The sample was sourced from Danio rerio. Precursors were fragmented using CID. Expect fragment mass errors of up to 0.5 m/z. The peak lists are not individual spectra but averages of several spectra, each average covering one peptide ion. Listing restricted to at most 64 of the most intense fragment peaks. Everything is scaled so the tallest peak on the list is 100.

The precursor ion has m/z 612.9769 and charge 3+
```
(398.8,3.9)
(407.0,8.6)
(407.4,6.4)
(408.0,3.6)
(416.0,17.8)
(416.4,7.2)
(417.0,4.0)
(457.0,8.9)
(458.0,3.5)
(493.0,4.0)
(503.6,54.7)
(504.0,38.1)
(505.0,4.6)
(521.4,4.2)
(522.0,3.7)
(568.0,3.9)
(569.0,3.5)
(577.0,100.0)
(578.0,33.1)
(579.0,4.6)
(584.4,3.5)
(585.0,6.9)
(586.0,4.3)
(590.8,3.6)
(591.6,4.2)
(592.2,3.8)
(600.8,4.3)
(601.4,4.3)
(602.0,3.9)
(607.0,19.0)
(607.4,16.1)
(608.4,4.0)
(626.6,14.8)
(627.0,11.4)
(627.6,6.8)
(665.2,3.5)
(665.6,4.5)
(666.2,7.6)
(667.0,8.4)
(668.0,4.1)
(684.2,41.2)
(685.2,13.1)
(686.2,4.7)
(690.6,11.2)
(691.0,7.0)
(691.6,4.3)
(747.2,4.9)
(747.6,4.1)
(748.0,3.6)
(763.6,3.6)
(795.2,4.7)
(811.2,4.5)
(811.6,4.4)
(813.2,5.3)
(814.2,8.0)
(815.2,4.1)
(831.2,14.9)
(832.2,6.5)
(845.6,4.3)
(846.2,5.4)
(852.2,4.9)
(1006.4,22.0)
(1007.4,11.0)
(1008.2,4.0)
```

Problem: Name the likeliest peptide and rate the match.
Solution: NTQIQVM(ox)PGGGETTLFK
Probability: 99%
Could also be: none

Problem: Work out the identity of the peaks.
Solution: y11++ (577.0), y10++ (503.6), b6 (684.2), y10 (1006.4), p-H2O+++ (607.0), b7++ (416.0), b7 (831.2), y12++ (626.6), b6 M+1 (685.2), y13++ (690.6), y10 M+1 (1007.4), b4 (457.0), y3 (407.0), b7-NH3 (814.2), b6-H2O (666.2), b5 (585.0), b7 M+1 (832.2), y14++ (747.2), y8 (852.2), y7 (795.2), b7-NH3 M+1 (815.2), b4 M+1 (458.0)

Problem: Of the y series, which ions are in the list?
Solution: y3, y7, y8, y10, y11, y12, y13 and y14.

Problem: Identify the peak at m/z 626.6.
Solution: The peak at m/z 626.6 comes from y12++, that is, the last 12 residues (VMPGGGETTLFK), charge 2+.

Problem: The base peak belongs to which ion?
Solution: The peak at m/z 577.0 comes from y11++, that is, the last 11 residues (MPGGGETTLFK), charge 2+.

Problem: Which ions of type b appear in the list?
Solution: b4, b5, b6 and b7.